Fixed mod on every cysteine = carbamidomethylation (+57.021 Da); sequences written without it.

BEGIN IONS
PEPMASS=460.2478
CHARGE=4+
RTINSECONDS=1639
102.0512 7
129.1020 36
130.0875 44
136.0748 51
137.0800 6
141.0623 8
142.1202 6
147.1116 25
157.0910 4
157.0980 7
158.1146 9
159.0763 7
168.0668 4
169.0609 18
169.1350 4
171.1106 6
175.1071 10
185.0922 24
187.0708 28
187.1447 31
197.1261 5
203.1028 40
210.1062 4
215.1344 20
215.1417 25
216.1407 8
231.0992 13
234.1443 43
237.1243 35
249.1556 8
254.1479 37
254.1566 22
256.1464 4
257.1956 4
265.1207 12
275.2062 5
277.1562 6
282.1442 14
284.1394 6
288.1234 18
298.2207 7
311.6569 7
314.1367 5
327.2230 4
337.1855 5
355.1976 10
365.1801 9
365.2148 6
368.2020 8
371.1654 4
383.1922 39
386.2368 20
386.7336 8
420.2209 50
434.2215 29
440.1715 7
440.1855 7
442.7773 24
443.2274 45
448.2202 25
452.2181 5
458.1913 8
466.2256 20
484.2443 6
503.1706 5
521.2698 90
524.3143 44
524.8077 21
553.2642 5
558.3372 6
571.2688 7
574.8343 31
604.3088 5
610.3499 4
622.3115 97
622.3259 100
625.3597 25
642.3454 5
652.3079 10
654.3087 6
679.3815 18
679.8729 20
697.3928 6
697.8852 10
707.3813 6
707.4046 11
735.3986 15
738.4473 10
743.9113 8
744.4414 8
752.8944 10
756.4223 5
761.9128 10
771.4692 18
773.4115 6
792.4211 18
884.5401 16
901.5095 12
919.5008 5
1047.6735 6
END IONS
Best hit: ITTEGSTTYLGRPWKK (90%)
Chemical formula: C83H132N22O25 | Calculated mass: 1836.9734 Da | Share of listed intensity explained: 31% | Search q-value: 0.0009 | Neutral mass: 1836.962 Da
Ion assignments: 136.0748: Imm-Y; 524.3143: y8^2; 130.0875: y1-NH3; 129.1020: y1-H2O; 574.8343: y9^2; 187.1447: a2; 215.1417: b2; 147.1116: y1; 625.3597: y10^2; 442.7773: y7^2; 524.8077: y8^2 iso1; 386.2368: y6^2; 771.4692: y6; 288.1234: internal-TEG; 884.5401: y7; 761.9128: y13^2; 697.8852: y12^2 iso1; 752.8944: y13-H2O^2; 386.7336: y6^2 iso1; 216.1407: b2 iso1; 571.2688: b6-H2O; 697.3928: y12^2; 484.2443: b5-H2O; 558.3372: y4; 137.0800: Imm-Y iso1; 773.4115: b14-H2O^2; 275.2062: y2; 197.1261: b2-H2O; 919.5008: precursor^2; 257.1956: y2-H2O
Probably mixed in: EGLTTWSK, charge 2, m/z 461.24; its peaks: 187.0708: b2; 234.1443: y2; 420.2209: y3; 521.2698: y4; 622.3259: y5; 735.3986: y6; 792.4211: y7

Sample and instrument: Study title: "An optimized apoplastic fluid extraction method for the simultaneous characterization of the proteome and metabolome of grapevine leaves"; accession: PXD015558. The sample is from Vitis vinifera. The sample: material: leaf apoplastic fluid; extract: apoplastic proteins, methanol/ammonium acetate precipitated, in-gel trypsin digest. Enzymatic digestion was performed using trypsin. Instrument = TripleTOF 6600.